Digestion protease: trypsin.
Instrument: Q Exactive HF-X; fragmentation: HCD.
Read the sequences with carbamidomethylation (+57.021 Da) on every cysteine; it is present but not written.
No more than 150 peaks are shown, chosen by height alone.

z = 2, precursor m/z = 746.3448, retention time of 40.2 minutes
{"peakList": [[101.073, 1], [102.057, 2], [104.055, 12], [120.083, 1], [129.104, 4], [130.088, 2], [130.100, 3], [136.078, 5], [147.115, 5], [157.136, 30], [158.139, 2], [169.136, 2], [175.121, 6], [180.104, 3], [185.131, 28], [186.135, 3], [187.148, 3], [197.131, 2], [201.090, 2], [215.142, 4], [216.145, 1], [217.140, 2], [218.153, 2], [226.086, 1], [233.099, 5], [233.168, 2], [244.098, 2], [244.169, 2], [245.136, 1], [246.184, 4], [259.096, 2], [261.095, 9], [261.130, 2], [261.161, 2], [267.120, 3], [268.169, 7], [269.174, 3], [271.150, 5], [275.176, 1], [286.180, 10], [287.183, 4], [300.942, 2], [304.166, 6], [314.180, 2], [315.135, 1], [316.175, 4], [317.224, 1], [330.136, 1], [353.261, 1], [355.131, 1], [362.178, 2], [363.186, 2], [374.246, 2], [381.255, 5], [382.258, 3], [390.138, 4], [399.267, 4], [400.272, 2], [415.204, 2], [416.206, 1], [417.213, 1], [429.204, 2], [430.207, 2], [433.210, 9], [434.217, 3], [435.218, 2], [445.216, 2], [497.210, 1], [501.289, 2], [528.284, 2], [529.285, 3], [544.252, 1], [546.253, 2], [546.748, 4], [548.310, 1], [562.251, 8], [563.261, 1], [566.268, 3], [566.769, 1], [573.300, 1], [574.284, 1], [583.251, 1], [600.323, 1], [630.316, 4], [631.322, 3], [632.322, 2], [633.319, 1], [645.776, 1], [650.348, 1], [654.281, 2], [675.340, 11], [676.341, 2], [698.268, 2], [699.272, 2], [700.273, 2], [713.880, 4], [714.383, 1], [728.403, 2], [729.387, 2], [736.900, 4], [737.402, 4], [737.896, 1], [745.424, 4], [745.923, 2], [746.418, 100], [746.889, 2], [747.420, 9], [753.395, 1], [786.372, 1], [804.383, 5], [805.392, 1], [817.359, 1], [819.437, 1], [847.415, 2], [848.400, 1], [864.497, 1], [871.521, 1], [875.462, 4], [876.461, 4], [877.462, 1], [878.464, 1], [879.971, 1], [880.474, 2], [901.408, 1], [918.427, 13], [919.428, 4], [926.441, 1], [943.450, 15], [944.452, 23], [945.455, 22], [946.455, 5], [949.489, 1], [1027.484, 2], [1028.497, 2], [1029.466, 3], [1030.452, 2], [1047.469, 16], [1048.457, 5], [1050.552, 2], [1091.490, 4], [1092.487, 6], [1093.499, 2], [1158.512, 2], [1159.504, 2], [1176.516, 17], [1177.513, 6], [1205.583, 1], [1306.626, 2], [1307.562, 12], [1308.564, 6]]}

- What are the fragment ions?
  102.057 [imm. E], 104.055 [imm. M], 157.136 [a2], 158.139 [a2 M+1], 175.121 [y1], 185.131 [b2], 186.135 [b2 M+1], 217.140 [int. LM-CO], 226.086 [int. EN-H2O], 233.099 [int. ME-CO], 244.098 [int. EN], 245.136 [int. LM], 259.096 [int. EE], 261.095 [int. ME], 304.166 [y2], 316.175 [b3], 390.138 [int. MEE], 415.204 [y3-H2O], 433.210 [y3], 434.217 [y3 M+1], 445.216 [b4], 562.251 [y4], 645.776 [y10-NH3++], 654.281 [y10++], 675.340 [y5], 676.341 [y5 M+1], 786.372 [y6-H2O], 804.383 [y6], 805.392 [y6 M+1], 901.408 [y7-NH3], 918.427 [y7], 919.428 [y7 M+1], 1029.466 [y8-H2O], 1030.452 [y8-NH3], 1047.469 [y8], 1158.512 [y9-H2O], 1176.516 [y9], 1177.513 [y9 M+1], 1307.562 [y10], 1308.564 [y10 M+1]

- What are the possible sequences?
  #1 ALMEENELEEER 0.99
Further peaks fit a co-eluting peptide: AITLM(ox)PSEGPDDVK, 2+, precursor 744.87. Ions: 147.115 [y1], 246.184 [y2], 286.180 [b3], 399.267 [b4], 630.316 [y6], 943.450 [y9]